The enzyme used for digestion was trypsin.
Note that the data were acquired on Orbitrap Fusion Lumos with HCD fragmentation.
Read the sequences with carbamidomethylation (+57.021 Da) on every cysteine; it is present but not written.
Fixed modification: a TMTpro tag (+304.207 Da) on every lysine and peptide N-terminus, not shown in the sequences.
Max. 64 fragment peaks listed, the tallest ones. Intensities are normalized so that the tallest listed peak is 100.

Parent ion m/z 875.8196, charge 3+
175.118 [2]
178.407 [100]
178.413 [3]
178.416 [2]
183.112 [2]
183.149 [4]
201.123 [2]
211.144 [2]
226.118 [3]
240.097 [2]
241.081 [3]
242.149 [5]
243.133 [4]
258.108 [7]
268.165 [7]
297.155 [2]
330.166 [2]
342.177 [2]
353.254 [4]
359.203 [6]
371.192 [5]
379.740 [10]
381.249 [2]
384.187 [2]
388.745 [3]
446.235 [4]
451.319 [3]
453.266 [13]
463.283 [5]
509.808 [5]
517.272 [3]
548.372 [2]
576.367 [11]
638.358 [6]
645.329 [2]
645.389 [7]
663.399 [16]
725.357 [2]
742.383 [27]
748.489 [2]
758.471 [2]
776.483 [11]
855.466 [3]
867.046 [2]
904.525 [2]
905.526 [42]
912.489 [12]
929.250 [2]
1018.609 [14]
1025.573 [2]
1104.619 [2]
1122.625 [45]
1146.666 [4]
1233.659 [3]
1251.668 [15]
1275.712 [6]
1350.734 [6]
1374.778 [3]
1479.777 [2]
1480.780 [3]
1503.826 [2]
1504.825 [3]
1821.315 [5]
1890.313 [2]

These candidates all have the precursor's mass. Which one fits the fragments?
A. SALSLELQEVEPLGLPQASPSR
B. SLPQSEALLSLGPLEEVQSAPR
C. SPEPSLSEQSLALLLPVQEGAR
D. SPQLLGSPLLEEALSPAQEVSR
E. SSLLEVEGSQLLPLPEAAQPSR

A. Number of matched b and y ions: 23 for A, 1 for B, 1 for C, 1 for D and 2 for E.

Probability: 0.99
Matched peaks: y1+ at 175.118, int LS-H2O at 183.112, int PL-CO at 183.149, int LS at 201.123, int PL at 211.144, int PQ at 226.118, int QE-H2O at 240.097, int LQ at 242.149, int LE at 243.133, int QE at 258.108, int PLG at 268.165, int PQA at 297.155, int SLE at 330.166, y3-NH3+ at 342.177, y3+ at 359.203, int ELQ at 371.192, int PLGL at 381.249, int PQAS at 384.187, y4+ at 446.235, b2+ at 463.283, y5+ at 517.272, a3+ at 548.372, b3+ at 576.367, y6+ at 645.329, b4-H2O+ at 645.389, b4+ at 663.399, y7-NH3+ at 725.357, y7+ at 742.383, a5+ at 748.489, b5-H2O+ at 758.471, b5+ at 776.483, y8+ at 855.466, b6+ at 905.526, y9+ at 912.489, b7+ at 1018.609, y10+ at 1025.573, y11-H2O+ at 1104.619, y11+ at 1122.625, b8+ at 1146.666, y12-H2O+ at 1233.659, y12+ at 1251.668, b9+ at 1275.712, y13+ at 1350.734, b10+ at 1374.778, y14+ at 1479.777, y14+ iso1 at 1480.780, b11+ at 1503.826, b11+ iso1 at 1504.825